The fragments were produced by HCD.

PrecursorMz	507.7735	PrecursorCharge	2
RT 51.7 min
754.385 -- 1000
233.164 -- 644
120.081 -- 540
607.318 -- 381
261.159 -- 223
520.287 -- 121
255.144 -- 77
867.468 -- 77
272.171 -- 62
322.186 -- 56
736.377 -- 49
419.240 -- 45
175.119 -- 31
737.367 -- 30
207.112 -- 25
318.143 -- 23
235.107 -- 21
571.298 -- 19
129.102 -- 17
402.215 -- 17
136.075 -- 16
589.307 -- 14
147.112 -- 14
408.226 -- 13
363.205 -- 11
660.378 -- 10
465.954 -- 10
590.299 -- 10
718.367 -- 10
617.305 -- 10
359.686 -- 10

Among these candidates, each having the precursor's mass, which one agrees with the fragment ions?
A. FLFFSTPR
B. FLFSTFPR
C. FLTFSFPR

Selected: B, FLFSTFPR.

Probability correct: 99%
Ions assigned:
mz,ion
754.385,y6
233.164,a2
120.081,F immonium
607.318,y5
261.159,b2
520.287,y4
255.144,y2-NH3
867.468,y7
272.171,y2
736.377,y6-H2O
419.240,y3
175.119,y1
207.112,int. FS-CO
235.107,int. FS
402.215,y3-NH3
589.307,y5-H2O
408.226,b3